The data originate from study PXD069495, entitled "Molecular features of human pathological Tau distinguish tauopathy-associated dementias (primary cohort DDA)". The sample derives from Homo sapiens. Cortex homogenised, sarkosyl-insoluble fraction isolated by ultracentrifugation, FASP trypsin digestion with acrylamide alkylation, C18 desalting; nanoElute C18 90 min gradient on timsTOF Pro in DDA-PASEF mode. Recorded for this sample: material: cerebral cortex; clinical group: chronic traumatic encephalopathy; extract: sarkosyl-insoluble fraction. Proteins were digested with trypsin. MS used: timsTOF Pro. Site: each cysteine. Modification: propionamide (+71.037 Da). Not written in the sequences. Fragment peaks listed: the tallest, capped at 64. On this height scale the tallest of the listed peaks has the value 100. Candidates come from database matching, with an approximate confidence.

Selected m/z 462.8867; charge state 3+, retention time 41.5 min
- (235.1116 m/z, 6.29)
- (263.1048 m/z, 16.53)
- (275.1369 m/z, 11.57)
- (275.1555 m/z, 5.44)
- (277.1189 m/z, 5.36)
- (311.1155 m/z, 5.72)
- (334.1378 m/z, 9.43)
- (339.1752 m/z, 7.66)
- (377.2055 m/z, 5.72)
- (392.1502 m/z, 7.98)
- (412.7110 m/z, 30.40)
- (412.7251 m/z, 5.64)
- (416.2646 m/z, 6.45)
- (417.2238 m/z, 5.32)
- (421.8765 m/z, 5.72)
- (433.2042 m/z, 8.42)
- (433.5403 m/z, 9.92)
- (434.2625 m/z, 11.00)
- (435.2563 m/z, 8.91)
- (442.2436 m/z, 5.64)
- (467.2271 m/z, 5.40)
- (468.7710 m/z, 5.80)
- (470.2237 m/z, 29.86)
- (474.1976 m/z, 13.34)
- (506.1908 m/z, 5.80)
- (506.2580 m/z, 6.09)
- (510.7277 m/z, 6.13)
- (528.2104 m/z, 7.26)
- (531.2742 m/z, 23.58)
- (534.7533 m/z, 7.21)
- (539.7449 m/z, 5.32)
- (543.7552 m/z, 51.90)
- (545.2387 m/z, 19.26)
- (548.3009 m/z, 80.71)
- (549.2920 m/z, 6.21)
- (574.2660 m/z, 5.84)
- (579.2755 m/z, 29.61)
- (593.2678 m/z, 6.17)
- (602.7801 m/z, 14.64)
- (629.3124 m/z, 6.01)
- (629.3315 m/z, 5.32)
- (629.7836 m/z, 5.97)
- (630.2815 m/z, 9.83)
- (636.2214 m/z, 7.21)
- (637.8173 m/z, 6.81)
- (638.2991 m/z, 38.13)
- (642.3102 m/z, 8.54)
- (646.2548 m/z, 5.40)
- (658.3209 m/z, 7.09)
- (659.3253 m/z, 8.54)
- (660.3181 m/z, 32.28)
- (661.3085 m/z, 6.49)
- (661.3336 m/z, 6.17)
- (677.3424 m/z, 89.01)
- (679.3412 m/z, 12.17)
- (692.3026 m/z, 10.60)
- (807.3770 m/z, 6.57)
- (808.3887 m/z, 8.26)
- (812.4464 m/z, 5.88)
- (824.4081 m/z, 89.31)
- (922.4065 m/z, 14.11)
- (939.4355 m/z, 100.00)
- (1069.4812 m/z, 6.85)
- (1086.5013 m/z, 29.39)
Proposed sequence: AGTAFDFENMKR
ID confidence: almost certain, 99%
Chemical formula: C60H91N17O19S
Monoisotopic mass: 1385.6398 Da
Explained intensity: 70%
Cleavages seen: 8 of 11
Organism: Homo sapiens
Measured neutral mass: 1385.638 Da
Residues whose order the peaks leave open: G2-T3, M10-R12
Labelled peaks:
939.4355 → y(7)
824.4081 → y(6)
677.3424 → y(5)
548.3009 → y(4)
543.7552 → y(8)^2
660.3181 → y(5)-NH3
412.7110 → y(6)^2
470.2237 → y(7)^2
579.2755 → y(9)^2
1086.5013 → y(8)
531.2742 → y(4)-NH3
545.2387 → b(6)-H2O
263.1048 → internal-FD
922.4065 → y(7)-NH3
434.2625 → y(3)
692.3026 → b(7)-H2O
659.3253 → y(5)-H2O
392.1502 → internal-DFE
339.1752 → y(5)^2
534.7533 → y(8)-H2O^2
658.3209 → y(11)^2
1069.4812 → y(8)-NH3
807.3770 → y(6)-NH3
506.1908 → internal-DFEN
277.1189 → internal-FE
417.2238 → y(3)-NH3